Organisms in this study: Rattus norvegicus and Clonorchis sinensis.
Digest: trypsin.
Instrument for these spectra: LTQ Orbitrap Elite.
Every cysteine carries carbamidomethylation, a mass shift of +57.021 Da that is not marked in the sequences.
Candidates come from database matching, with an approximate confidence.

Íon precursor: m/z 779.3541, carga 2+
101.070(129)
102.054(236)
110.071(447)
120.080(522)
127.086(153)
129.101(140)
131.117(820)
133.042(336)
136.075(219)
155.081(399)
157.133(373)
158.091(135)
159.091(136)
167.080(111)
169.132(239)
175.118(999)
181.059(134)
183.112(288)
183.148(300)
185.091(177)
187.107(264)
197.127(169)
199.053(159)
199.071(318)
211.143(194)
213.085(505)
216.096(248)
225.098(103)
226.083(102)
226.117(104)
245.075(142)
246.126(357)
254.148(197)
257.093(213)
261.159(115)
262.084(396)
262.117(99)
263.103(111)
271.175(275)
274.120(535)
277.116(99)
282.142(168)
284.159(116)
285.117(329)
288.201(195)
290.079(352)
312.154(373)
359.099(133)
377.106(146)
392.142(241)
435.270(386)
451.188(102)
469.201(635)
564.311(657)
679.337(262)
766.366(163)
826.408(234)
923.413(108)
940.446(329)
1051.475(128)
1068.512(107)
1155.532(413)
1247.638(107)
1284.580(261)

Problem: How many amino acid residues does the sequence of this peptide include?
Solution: Length: 12 residues.

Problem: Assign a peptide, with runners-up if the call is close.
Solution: LCESQNFDEFLR
Confidence in the match: 99%

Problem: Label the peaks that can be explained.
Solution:
101.070: imm Q
102.054: imm E
120.080: imm F
133.042: imm C(cam)
158.091: y1-NH3
175.118: y1
246.126: a2
271.175: y2-NH3
274.120: b2
288.201: y2
392.142: internal-FDE
435.270: y3
564.311: y4
679.337: y5
826.408: y6
923.413: y7-NH3
940.446: y7
1051.475: y8-NH3
1068.512: y8
1155.532: y9
1284.580: y10

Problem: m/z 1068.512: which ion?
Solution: The identity of the m/z 1068.512 peak is y8: the last 8 residues (QNFDEFLR), charge 1+.

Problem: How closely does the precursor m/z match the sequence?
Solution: The m/z calculates to 779.3537, so the error is +0.5 ppm.

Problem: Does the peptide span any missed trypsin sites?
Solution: The peptide contains none.